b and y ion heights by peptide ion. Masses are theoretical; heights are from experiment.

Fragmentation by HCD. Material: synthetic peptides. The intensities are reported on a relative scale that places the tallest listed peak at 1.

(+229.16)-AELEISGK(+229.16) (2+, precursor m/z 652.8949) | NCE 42
[
(301.207, 0.46) b1
(376.276, 0.21) y1
(430.250, 0.99) b2
(433.297, 0.34) y2
(520.329, 0.63) y3
(543.334, 0.41) b3
(633.413, 0.31) y4
(672.377, 1.00) b4
(762.456, 0.24) y5
(785.461, 0.26) b5
(872.493, 0.09) b6
(875.540, 0.14) y6
(929.514, 0.03) b7
(1004.583, 0.10) y7
]

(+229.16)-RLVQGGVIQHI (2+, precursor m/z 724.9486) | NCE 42
[
(132.102, 0.03) y1
(269.161, 1.00) y2
(386.271, 0.20) b1
(392.256, 0.05) b5++
(420.766, 0.44) b6++
(470.301, 0.42) b7++
(499.355, 0.07) b2
(526.843, 0.24) b8++
(590.872, 0.17) b9++
(598.424, 0.04) b3
(726.482, 0.07) b4
(783.504, 0.05) b5
(840.525, 0.39) b6
(939.594, 0.51) b7
(1052.678, 0.22) b8
(1180.736, 0.20) b9
]

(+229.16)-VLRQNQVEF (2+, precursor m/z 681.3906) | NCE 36
[
(166.086, 0.17) y1
(329.239, 0.23) b1
(363.745, 0.05) b4++
(420.766, 0.26) b5++
(442.323, 0.19) b2
(484.796, 1.00) b6++
(534.330, 0.48) b7++
(598.424, 0.07) b3
(598.851, 0.96) b8++
(726.482, 0.05) b4
(840.525, 0.16) b5
(920.458, 0.11) y7
(968.584, 0.30) b6
(1033.542, 0.30) y8
(1067.652, 0.06) b7
]

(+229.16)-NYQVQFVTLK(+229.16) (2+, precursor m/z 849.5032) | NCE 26
[
(344.213, 0.55) b1
(376.276, 1.00) y1
(489.360, 0.32) y2
(507.276, 0.28) b2
(590.407, 0.74) y3
(635.335, 0.61) b3
(689.476, 0.37) y4
(734.403, 0.46) b4
(836.544, 0.39) y5
(862.462, 0.39) b5
(964.603, 0.48) y6
(1063.671, 0.25) y7
(1108.599, 0.24) b7
]

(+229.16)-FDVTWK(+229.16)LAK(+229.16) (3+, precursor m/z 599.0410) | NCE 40
[
(376.276, 0.49) y1
(377.239, 0.21) b1
(447.313, 0.51) y2
(459.331, 0.12) y4++
(492.266, 1.00) b2
(552.371, 0.15) y5++
(560.397, 0.45) y3
(591.334, 0.26) b3
(602.895, 0.17) y6++
(618.363, 0.25) b6++
(652.429, 0.28) y7++
(674.905, 0.13) b7++
(692.382, 0.27) b4
(709.942, 0.12) y8++
(710.424, 0.21) b8++
(878.461, 0.11) b5
(917.655, 0.09) y4
(1103.734, 0.05) y5
(1204.782, 0.04) y6
(1235.719, 0.02) b6
]

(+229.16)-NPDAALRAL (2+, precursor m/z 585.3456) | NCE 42
[
(132.102, 0.11) y1
(203.139, 0.11) y2
(344.213, 1.00) b1
(359.240, 0.10) y3
(413.743, 0.02) y8++
(441.266, 0.06) b2
(472.324, 0.06) y4
(484.280, 0.19) b7++
(519.798, 0.02) b8++
(543.361, 0.07) y5
(556.293, 0.59) b3
(614.398, 0.92) y6
(627.330, 0.40) b4
(698.367, 0.52) b5
(729.425, 0.07) y7
(811.451, 0.11) b6
(826.478, 0.35) y8
]

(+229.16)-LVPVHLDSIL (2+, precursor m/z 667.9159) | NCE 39
[
(245.186, 0.01) y2
(343.254, 0.14) b1
(388.255, 1.00) b5++
(442.323, 0.41) b2
(444.797, 0.16) b6++
(502.311, 0.70) b7++
(539.375, 0.06) b3
(545.827, 0.24) b8++
(602.369, 0.01) b9++
(638.444, 0.86) b4
(697.388, 0.01) y6
(775.503, 0.07) b5
]

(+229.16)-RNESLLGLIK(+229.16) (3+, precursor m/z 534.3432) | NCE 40
[
(193.639, 0.04) b1++
(245.184, 0.03) y2++
(250.661, 0.06) b2++
(315.182, 0.27) b3++
(358.698, 0.51) b4++
(376.276, 1.00) y1
(386.271, 0.03) b1
(415.240, 0.33) b5++
(471.782, 0.19) b6++
(489.360, 0.78) y2
(500.293, 0.54) b7++
(556.835, 0.16) b8++
(602.444, 0.18) y3
(613.377, 0.03) b9++
(629.357, 0.07) b3
(659.465, 0.79) y4
(716.389, 0.15) b4
(772.549, 0.20) y5
(829.473, 0.24) b5
(885.633, 0.03) y6
(942.557, 0.05) b6
(972.665, 0.03) y7
(999.578, 0.27) b7
(1101.708, 0.01) y8
(1112.662, 0.12) b8
(1215.751, 0.01) y9
]

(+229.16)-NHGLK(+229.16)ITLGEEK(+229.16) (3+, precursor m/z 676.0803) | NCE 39
[
(344.213, 1.00) b1
(376.276, 0.62) y1
(481.272, 0.37) b2
(504.821, 0.34) b5++
(505.318, 0.32) y2
(538.294, 0.63) b3
(561.363, 0.09) b6++
(611.887, 0.08) b7++
(634.361, 0.20) y3
(651.378, 0.36) b4
(688.432, 0.07) y8++
(691.382, 0.53) y4
(696.940, 0.10) b9++
(804.466, 0.21) y5
(905.514, 0.39) y6
(1018.598, 0.20) y7
]

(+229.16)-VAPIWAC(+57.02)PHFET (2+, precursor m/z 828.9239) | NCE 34
[
(329.239, 0.56) b1
(396.177, 0.10) y3
(400.276, 0.87) b2
(497.328, 0.09) b3
(533.235, 0.23) y4
(610.413, 0.92) b4
(629.290, 0.01) y10++
(630.288, 0.53) y5
(631.339, 0.84) b9++
(704.873, 0.25) b10++
(769.395, 0.36) b11++
(790.319, 0.08) y6
(796.492, 0.46) b5
(861.356, 0.05) y7
(867.529, 0.72) b6
(1027.560, 1.00) b7
(1047.435, 0.04) y8
(1257.572, 0.05) y10
(1261.671, 0.02) b9
(1328.609, 0.04) y11
]

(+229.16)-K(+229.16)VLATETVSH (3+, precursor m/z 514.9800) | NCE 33
[
(156.077, 1.00) y1
(243.109, 0.43) y2
(294.218, 0.04) b1++
(342.177, 0.02) y3
(343.752, 0.06) b2++
(400.294, 0.10) b3++
(435.812, 0.11) b4++
(443.225, 0.02) y4
(486.336, 0.13) b5++
(550.858, 0.55) b6++
(601.381, 1.00) b7++
(650.916, 0.28) b8++
(694.432, 0.31) b9++
(744.352, 0.01) y7
(799.581, 0.01) b3
(870.618, 0.02) b4
(1100.708, 0.03) b6
(1201.756, 0.02) b7
]